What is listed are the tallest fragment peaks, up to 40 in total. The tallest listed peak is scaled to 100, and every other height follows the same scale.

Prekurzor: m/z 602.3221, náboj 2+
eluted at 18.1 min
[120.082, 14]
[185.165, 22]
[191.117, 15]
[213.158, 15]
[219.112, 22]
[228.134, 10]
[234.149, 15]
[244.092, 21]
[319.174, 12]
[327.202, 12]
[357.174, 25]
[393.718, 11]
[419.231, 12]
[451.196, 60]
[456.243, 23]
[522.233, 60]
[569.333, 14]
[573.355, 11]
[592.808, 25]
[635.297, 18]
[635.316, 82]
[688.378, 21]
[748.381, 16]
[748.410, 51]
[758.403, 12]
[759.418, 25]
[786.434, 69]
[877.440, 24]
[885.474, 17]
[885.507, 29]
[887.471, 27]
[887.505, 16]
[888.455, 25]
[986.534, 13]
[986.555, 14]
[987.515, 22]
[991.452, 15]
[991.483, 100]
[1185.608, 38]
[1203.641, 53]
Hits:
1. VLNEIIAGC(+57.02)SK 99%
Modifications: carbamidomethylation on C9
Calculated mass: 1202.6329 Da
Share of listed intensity explained: 54%
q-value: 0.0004
Residues the ladder does not order: V1-L2, G8-C9, S10-K11
Peak labels: 185.17 is a2, 213.16 is b2, 228.13 is int. LN, 234.15 is y2, 244.09 is int. NE, 327.20 is b3, 357.17 is int. LNE, 451.20 is y4, 456.24 is b4, 522.23 is y5, 569.33 is b5, 635.32 is y6, 748.41 is y7, 877.44 is y8, 991.48 is y9, 1203.64 is precursor

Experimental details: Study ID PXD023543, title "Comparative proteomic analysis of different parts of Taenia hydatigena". Origin (species): Taenia hydatigena. Digestion enzyme: trypsin. Analysis was carried out on TripleTOF 5600.